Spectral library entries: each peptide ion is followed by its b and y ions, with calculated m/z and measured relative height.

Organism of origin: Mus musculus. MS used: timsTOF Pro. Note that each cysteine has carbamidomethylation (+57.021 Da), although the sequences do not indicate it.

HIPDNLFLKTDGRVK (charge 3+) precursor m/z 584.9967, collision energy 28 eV
577.273 (42.68) (b5),
675.378 (59.77) (y6),
690.357 (29.27) (b6),
751.920 (100.00) (y13(2+)),
803.473 (25.61) (y7),
808.462 (64.65) (y14(2+)),
837.425 (45.12) (b7),
916.557 (26.83) (y8),
950.509 (62.21) (b8)

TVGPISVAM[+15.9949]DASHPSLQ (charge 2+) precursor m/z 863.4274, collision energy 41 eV
355.198 (71.63) (b4),
444.245 (34.33) (y4),
468.282 (59.72) (b5),
555.314 (49.24) (b6),
581.304 (55.22) (y5),
654.382 (62.70) (b7),
668.336 (31.35) (y6),
854.400 (70.17) (y8),
872.455 (53.71) (b9),
987.482 (92.53) (b10),
1001.436 (100.00) (y9),
1072.473 (67.19) (y10)

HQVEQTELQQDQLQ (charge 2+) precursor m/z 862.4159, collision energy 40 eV
365.193 (32.08) (b3),
388.219 (33.59) (y3),
494.236 (52.98) (b4),
503.246 (42.53) (y4),
622.294 (46.26) (b5),
631.305 (93.26) (y5),
723.342 (98.49) (b6),
759.363 (100.00) (y6),
852.385 (50.00) (b7),
872.447 (29.10) (y7),
965.469 (59.72) (b8),
1001.490 (8.95) (y8),
1093.527 (43.29) (b9),
1102.537 (17.16) (y9)

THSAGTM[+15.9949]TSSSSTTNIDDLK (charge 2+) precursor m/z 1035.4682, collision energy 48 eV
375.224 (12.00) (y3),
397.183 (34.67) (b4),
490.251 (62.65) (y4),
555.252 (16.00) (b6),
702.288 (68.02) (b7),
717.378 (70.65) (y6),
803.335 (73.34) (b8),
818.425 (100.00) (y7)

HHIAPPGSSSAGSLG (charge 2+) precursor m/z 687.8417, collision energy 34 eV
333.177 (39.18) (y4),
388.209 (5.26) (b3),
404.214 (21.06) (y5),
459.246 (100.00) (b4),
491.246 (33.91) (y6),
556.299 (30.42) (b5),
653.352 (53.22) (b6),
710.373 (26.32) (b7),
797.405 (23.97) (b8),
819.384 (32.74) (y10),
884.437 (19.89) (b9),
916.437 (64.89) (y11),
971.469 (21.64) (b10),
987.474 (5.26) (y12),
1042.506 (32.15) (b11),
1099.528 (33.33) (b12),
1100.558 (6.43) (y13)

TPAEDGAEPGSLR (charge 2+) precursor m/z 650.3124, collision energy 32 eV
399.187 (95.70) (b4),
529.309 (92.87) (y5),
571.236 (31.42) (b6),
642.273 (64.31) (b7),
729.389 (17.14) (y7),
771.316 (100.00) (b8),
786.410 (84.28) (y8),
901.437 (85.69) (y9),
1030.480 (17.14) (y10),
1101.517 (38.57) (y11)

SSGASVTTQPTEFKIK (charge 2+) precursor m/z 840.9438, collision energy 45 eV
303.130 (45.17) (b4),
388.292 (42.75) (y3),
390.162 (54.83) (b5),
489.230 (39.53) (b6),
535.360 (18.54) (y4),
590.278 (65.33) (b7),
664.403 (33.06) (y5),
819.384 (37.08) (b9),
862.503 (100.00) (y7),
990.562 (29.83) (y8),
1091.609 (22.58) (y9)

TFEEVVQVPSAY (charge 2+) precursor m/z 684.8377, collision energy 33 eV
378.166 (47.73) (b3),
437.203 (100.00) (y4),
507.209 (54.54) (b4),
536.271 (61.38) (y5),
606.277 (73.88) (b5),
705.345 (64.79) (b6),
763.398 (79.54) (y7),
833.404 (71.58) (b7),
932.472 (62.50) (b8)

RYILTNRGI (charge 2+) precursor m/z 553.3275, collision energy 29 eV
433.256 (46.90) (b3),
459.267 (79.64) (y4),
546.340 (56.64) (b4),
560.315 (100.00) (y5),
647.388 (61.08) (b5),
673.399 (58.40) (y6),
761.430 (33.62) (b6),
786.483 (46.02) (y7),
949.547 (76.12) (y8)